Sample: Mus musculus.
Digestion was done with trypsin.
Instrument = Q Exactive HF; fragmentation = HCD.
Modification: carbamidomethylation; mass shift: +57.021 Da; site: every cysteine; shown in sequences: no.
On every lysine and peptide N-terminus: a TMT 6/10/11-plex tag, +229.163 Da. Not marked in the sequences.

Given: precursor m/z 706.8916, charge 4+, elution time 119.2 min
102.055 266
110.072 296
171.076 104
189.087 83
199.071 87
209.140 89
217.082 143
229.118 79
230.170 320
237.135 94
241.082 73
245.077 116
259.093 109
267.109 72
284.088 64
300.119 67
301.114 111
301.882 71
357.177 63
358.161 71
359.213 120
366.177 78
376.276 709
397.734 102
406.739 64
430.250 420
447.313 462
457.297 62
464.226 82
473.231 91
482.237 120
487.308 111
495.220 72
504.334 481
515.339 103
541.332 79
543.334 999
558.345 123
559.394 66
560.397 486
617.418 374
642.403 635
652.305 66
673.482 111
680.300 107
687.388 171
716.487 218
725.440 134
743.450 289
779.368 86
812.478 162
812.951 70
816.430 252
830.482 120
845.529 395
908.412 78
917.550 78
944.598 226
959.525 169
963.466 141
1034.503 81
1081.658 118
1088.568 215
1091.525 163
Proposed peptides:
#1 EAIVTSEELGQDLEHVEVLQK | almost certain
Modified residues: only the fixed ones
Chemical formula: C118[13C]8H208N28[15N]2O42
Monoisotopic mass: 2823.5271 Da
Error: +3.6 ppm
Matched intensity: 71%
Species: Mus musculus
Peak annotations: 102.055 imm. E, 110.072 imm. H, 171.076 internal-TS-H2O, 189.087 internal-TS, 199.071 internal-SE-H2O, 209.140 internal-HV-CO, 217.082 internal-SE, 229.118 internal-DL, 230.170 intact tag, 237.135 internal-HV, 241.082 internal-EE-H2O, 259.093 internal-EE, 267.109 internal-EH, 301.114 internal-GQD, 357.177 internal-QDL, 358.161 internal-DLE, 359.213 b1, 366.177 internal-EHV, 376.276 y1, 430.250 b2, 487.308 y2-NH3, 495.220 internal-DLEH, 504.334 y2, 515.339 a3, 541.332 y7²⁺, 543.334 b3, 617.418 y3, 642.403 b4, 716.487 y4, 725.440 b5-H2O, 743.450 b5, 812.478 b6-H2O, 830.482 b6, 845.529 y5, 944.598 y6, 959.525 b7, 1081.658 y7, 1088.568 b8
Looks chimeric with: NLTEEM[+15.9949]AGLDEIIAK (3+, m/z 707.72): 447.313 y2, 457.297 b2, 558.345 b3, 560.397 y3, 673.482 y4, 687.388 b4, 816.430 b5, 917.550 y6, 963.466 b6, 1034.503 b7, 1091.525 b8